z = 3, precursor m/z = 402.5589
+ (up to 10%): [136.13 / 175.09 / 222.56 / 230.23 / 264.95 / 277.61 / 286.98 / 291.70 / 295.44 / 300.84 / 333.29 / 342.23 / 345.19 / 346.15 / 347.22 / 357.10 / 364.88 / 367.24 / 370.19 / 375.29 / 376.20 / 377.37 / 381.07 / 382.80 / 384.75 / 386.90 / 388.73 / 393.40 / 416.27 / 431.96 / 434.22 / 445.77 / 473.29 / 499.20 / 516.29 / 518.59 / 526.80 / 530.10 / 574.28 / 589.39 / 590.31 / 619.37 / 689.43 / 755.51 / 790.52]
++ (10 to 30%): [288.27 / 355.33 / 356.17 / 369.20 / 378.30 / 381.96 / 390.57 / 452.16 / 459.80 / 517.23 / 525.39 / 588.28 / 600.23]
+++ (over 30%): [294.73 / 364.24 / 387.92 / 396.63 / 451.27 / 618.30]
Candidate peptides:
1. (+229.16)-WTTHYLR (prob. 0.99)
Chemical formula: C54[13C]4H85N14[15N]O13 | Monoisotopic mass: 1204.6556 Da | Intensity explained: 63% | From protein: Glucosamine-6-phosphate deaminase 1 (PAPYR_3177, A0ABQ8USP2) | Residues: 74-80 | Species: Paratrimastix pyriformis | Neutral mass: 1204.655 Da | Residues the ladder does not order: none
Peak annotations: Y immonium (136.13), y1 (175.09), y2 (288.27), y4^2 (294.73), y5^2 (345.19), b4-H2O^2 (369.20), b4^2 (378.30), prec-H2O^3 (396.63), b1 (416.27), y3 (451.27), y3 M+1 (452.16), b5^2 (459.80), b2-H2O (499.20), b6^2 (516.29), b2 (517.23), y4 (588.28), y4 M+1 (589.39), b3-H2O (600.23), b3 (618.30), b3 M+1 (619.37), y5 (689.43), b4 (755.51), y6 (790.52)

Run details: Organism: Paratrimastix pyriformis. Experimental condition: material: cells; tmt channels: differential centrifugation subcellular fractions (LOPIT). Proteins were subjected to digestion with trypsin. How were the spectra acquired? On Orbitrap Fusion, using CID. The fragment scans are low resolution (about ±0.5 m/z).